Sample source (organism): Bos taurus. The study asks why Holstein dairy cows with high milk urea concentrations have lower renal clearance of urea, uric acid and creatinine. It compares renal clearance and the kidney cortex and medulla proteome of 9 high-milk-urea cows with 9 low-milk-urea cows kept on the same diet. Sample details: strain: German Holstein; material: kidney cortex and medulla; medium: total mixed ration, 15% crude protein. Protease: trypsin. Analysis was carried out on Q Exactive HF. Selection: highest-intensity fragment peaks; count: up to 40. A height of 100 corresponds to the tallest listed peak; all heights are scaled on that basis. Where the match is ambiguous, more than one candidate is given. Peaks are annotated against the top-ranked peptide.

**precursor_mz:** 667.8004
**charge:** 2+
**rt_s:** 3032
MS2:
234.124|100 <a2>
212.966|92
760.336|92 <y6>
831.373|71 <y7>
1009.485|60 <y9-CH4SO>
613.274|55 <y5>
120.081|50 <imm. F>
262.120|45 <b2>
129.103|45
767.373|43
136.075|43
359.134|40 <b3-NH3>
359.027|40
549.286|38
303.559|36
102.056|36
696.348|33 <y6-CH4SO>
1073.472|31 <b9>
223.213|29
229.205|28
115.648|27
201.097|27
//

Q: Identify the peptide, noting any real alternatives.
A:
1) NFNQAFGFM[Oxidation]SR | 99%

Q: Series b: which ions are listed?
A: b2 and b9.

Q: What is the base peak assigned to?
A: For m/z 234.124, the assignment is a2: the first 2 residues (NF), charge 1+, minus CO.